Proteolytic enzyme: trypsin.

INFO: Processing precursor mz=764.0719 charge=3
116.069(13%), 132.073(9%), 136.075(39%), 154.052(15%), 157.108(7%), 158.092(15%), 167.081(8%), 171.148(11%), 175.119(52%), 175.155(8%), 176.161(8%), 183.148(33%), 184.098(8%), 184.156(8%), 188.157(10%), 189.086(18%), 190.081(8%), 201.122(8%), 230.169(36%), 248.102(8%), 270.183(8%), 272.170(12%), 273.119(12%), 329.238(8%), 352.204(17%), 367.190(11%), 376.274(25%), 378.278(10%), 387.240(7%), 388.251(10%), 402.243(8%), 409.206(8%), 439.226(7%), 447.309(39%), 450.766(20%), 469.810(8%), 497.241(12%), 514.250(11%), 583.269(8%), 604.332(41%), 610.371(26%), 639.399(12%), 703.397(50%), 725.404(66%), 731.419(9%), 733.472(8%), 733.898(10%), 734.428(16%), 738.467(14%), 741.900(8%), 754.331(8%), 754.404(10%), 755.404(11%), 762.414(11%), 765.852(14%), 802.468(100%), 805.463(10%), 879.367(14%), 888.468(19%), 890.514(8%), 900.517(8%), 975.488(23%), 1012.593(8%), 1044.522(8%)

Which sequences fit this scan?
[TMT6plex]-QVM[Oxidation]VVPISESSYDYAK[TMT6plex]
Probability: 0.98

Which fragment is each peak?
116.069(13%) [unassigned], 132.073(9%) [unassigned], 136.075(39%) [immonium Y], 154.052(15%) [unassigned], 157.108(7%) [unassigned], 158.092(15%) [unassigned], 167.081(8%) [unassigned], 171.148(11%) [unassigned], 175.119(52%) [unassigned], 175.155(8%) [unassigned], 176.161(8%) [unassigned], 183.148(33%) [unassigned], 184.098(8%) [unassigned], 184.156(8%) [unassigned], 188.157(10%) [unassigned], 189.086(18%) [unassigned], 190.081(8%) [unassigned], 201.122(8%) [internal IS], 230.169(36%) [intact tag], 248.102(8%) [unassigned], 270.183(8%) [unassigned], 272.170(12%) [unassigned], 273.119(12%) [unassigned], 329.238(8%) [unassigned], 352.204(17%) [unassigned], 367.190(11%) [unassigned], 376.274(25%) [y1], 378.278(10%) [unassigned], 387.240(7%) [unassigned], 388.251(10%) [unassigned], 402.243(8%) [unassigned], 409.206(8%) [unassigned], 439.226(7%) [unassigned], 447.309(39%) [y2], 450.766(20%) [unassigned], 469.810(8%) [unassigned], 497.241(12%) [unassigned], 514.250(11%) [internal PISES], 583.269(8%) [unassigned], 604.332(41%) [b3], 610.371(26%) [y3], 639.399(12%) [b4-CH4SO], 703.397(50%) [b4], 725.404(66%) [y4], 731.419(9%) [unassigned], 733.472(8%) [unassigned], 733.898(10%) [unassigned], 734.428(16%) [unassigned], 738.467(14%) [b5-CH4SO], 741.900(8%) [unassigned], 754.331(8%) [unassigned], 754.404(10%) [unassigned], 755.404(11%) [unassigned], 762.414(11%) [unassigned], 765.852(14%) [unassigned], 802.468(100%) [b5], 805.463(10%) [unassigned], 879.367(14%) [unassigned], 888.468(19%) [y5], 890.514(8%) [unassigned], 900.517(8%) [unassigned], 975.488(23%) [y6], 1012.593(8%) [b7], 1044.522(8%) [y7-H2O]

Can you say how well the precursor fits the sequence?
Expected m/z 764.0729; deviation -1.3 ppm.

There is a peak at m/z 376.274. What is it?
What appears at m/z 376.274 is y1, namely the last residue (K), charge 1+.

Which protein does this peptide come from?
Anticodon-binding domain-containing protein (HaLaN_23681, A0A699ZSB6, Haematococcus lacustris), residues 41 to 56.

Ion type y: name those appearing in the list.
y1, y2, y3, y4, y5 and y6.